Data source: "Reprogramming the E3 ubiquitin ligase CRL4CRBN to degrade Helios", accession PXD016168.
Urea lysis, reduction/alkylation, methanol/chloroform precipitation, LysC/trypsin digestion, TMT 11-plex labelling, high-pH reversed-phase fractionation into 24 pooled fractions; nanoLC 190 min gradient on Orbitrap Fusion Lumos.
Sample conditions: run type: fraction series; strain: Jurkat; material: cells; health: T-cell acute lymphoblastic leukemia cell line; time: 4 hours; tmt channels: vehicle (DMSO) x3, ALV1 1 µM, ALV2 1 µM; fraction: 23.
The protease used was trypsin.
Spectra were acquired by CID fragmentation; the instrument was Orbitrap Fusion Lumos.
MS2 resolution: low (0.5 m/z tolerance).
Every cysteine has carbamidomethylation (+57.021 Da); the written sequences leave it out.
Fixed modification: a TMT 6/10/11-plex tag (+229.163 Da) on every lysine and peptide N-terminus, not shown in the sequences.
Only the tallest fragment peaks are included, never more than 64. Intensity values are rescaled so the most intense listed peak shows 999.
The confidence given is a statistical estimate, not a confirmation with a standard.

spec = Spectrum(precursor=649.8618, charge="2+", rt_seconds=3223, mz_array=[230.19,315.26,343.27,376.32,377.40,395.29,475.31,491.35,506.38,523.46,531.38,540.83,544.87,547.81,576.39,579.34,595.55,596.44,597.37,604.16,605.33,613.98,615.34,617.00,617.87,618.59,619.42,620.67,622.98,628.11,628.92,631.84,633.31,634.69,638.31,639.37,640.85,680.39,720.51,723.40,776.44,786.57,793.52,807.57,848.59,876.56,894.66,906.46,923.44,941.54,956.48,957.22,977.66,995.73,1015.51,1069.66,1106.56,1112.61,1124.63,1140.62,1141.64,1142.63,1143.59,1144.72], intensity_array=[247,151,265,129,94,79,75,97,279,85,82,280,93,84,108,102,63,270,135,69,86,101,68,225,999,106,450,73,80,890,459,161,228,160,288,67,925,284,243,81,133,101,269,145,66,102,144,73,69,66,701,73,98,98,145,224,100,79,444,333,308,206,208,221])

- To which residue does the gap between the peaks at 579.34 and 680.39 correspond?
  The spacing comes out at 101.05. That corresponds to threonine (T), residue mass 101.05.

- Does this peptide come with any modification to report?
  The answer is no.

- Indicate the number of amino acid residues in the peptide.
  9 residues in total.

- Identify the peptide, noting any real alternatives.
  LYLTSSTER
Match probability: 99%

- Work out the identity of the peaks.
  640.85	parent-18(2+)
956.48	y8
619.42	b3
1124.63	b8
680.39	y6
506.38	b2
793.52	y7
343.27	b1
720.51	b4
315.26	a1
807.57	b5
894.66	b6
776.44	y7-17
579.34	y5
876.56	b6-18
1106.56	b8-18
977.66	b7-18
995.73	b7
475.31	y4-17

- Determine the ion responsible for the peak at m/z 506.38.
  For m/z 506.38, the assignment is b2: the first 2 residues (LY), charge 1+.

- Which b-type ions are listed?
  b1, b2, b3, b4, b5, b6, b7 and b8.